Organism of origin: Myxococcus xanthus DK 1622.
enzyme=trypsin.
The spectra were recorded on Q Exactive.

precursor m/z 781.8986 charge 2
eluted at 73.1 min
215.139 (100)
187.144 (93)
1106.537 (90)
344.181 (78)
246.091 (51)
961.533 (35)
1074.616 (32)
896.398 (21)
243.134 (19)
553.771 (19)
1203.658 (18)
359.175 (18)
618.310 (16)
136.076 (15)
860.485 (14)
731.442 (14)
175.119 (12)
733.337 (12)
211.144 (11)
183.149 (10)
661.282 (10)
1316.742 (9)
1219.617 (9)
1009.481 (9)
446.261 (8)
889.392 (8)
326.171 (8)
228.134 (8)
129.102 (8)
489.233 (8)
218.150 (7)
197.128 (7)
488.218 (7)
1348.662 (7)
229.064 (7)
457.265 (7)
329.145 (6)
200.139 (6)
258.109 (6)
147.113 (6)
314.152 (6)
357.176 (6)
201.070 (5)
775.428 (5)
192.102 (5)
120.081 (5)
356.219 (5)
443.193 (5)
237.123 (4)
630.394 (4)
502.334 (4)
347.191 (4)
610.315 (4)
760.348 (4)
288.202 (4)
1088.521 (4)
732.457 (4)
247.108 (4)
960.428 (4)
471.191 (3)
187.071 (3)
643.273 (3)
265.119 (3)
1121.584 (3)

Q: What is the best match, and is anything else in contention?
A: TLELPLYDGDVEAK (confidence 0.99)

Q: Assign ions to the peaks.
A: y1-H2O 129.10; imm Y 136.08; y1 147.11; internal LP-CO 183.15; a2 187.14; b2-H2O 197.13; y2-H2O 200.14; internal LP 211.14; b2 215.14; y2 218.15; internal LE 243.13; b3-H2O 326.17; b3 344.18; y3 347.19; internal LEL 356.22; y4 446.26; b4 457.27; internal PLYD 489.23; y10 2+ 553.77; y11 2+ 610.32; y6 618.31; internal PLYDGD 661.28; y7 733.34; y8 896.40; y9 1009.48; y10-H2O 1088.52; y10 1106.54; y11 1219.62; y12 1348.66
Probably co-isolated: MNLELTETQTLIR, 2+, precursor 781.42. Ions: y1 175.12; b2 246.09; y2 288.20; b3 359.18; b4 488.22; y4 502.33; y5 630.39; y6 731.44; y7 860.49; y8 961.53; y9 1074.62; y10 1203.66; y11 1316.74